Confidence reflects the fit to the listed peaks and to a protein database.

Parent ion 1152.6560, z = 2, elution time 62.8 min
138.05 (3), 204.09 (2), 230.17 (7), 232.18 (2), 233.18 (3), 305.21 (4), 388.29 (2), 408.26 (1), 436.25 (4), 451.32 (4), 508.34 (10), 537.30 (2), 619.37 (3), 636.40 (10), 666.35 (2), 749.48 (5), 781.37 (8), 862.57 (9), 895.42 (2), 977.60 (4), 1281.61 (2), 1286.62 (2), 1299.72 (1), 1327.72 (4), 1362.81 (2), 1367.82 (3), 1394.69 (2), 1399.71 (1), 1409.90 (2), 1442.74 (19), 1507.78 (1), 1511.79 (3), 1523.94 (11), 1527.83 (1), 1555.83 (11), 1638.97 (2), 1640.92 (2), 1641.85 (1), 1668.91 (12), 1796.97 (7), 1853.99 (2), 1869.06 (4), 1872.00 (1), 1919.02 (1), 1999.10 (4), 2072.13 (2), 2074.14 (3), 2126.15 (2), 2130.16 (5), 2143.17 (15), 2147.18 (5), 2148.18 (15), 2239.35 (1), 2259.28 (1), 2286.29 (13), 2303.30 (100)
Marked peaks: 305.21 intact tag, 408.26 a1, 436.25 b1, 451.32 y1, 508.34 y2, 537.30 b2, 619.37 y3-NH3, 636.40 y3, 666.35 b3, 749.48 y4, 781.37 b4, 862.57 y5, 895.42 b5, 977.60 y6, 1299.72 a6, 1327.72 b6, 1409.90 y7, 1442.74 b7, 1523.94 y8, 1527.83 a8, 1555.83 b8, 1638.97 y9, 1640.92 a9, 1668.91 b9, 1796.97 b10, 1853.99 b11, 1869.06 y11
Possible sequences: {"(+304.21)-MTEDNK(+304.21)DLIQGK(+304.21)": "99%"}
Monoisotopic mass: 2303.2977 Da | Share of listed intensity explained: 41% | Backbone bonds with an ion: 11 of 11 | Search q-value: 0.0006 | Source protein: Protein disulfide-isomerase A3 (Pdia3, P11598) | Position in protein: 247-258 | Observed mass: 2303.297 Da | Specificity: one end was not made by the enzyme

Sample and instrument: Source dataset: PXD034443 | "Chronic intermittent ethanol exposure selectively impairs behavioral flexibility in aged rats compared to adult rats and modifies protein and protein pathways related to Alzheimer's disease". The sample was sourced from Rattus norvegicus. Sample conditions: material: hippocampus; time: young adult (8 weeks old at start); tmt mix: ethanol gavage and water gavage rats; fraction: 3. Digestion enzyme: trypsin. Analysis was carried out on Q Exactive HF.